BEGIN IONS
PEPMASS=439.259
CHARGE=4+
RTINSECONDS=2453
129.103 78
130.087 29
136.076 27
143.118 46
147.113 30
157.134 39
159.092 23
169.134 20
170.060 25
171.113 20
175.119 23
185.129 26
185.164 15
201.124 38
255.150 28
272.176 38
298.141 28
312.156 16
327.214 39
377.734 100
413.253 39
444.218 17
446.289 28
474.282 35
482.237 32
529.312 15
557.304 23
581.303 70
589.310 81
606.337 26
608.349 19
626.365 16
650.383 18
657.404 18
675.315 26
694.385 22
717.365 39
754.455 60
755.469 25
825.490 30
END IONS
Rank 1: RLGFDQVIAPVRPSAK [confident]
Modified residues: none | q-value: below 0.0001 | Order not shown by the fragments: R1-G3, V7-I8, V11-A15
Fragment annotation:
129.103 y1-H2O
130.087 y1-NH3
143.118 internal LG-CO
147.113 y1
157.134 internal IA-CO
171.113 internal LG
185.129 internal IA
201.124 y2-NH3
327.214 b3
377.734 y7^2
413.253 y8^2
446.289 a4
474.282 b4
589.310 b5
608.349 internal PVRPSA
657.404 y6
717.365 b6
754.455 y7
825.490 y8

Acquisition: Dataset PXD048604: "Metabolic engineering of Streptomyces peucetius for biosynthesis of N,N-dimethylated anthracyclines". The sample was prepared from Streptomyces peucetius subsp. caesius. Protease: trypsin. Setup: Q Exactive HF, HCD.